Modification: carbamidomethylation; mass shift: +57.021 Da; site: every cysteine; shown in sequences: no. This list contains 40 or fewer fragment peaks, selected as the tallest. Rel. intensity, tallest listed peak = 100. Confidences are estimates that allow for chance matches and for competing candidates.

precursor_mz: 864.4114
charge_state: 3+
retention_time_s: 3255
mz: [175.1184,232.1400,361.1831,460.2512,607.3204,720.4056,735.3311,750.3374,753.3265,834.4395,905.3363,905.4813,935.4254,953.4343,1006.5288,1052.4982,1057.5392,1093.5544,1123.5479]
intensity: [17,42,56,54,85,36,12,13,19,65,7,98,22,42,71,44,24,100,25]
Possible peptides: {"MSDAGKYTVVAGGNM[Oxidation]STANLFVEGR": "confident"}
Calculated monoisotopic mass: 2590.2156 Da | Precursor error: -1.2 ppm | Explained intensity: 93% | Backbone bonds with an ion: 14 of 24 | Source protein: Titin (Ttn, A2ASS6) | Protein positions: 3127-3151 | Precursor neutral mass: 2590.212 Da | Residues whose order the peaks leave open: M1-Y7, T8-V9, G12-M15
Peak labels:
  175.1184 y1
  232.1400 y2
  361.1831 y3
  460.2512 y4
  607.3204 y5
  720.4056 y6
  753.3265 b7
  834.4395 y7
  905.4813 y8
  935.4254 b9-H2O
  953.4343 b9
  1006.5288 y9
  1052.4982 b10
  1093.5544 y10
  1123.5479 b11

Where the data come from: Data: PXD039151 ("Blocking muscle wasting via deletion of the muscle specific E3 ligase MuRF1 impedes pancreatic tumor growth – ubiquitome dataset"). This one is from Mus musculus. Conditions of this sample: material: tibialis anterior muscle (pooled); extract: diGly (K-ε-GG) ubiquitin remnant peptide enrichment. Proteolysis was carried out with trypsin. Fragment spectra were generated by HCD and measured on Orbitrap Fusion Lumos.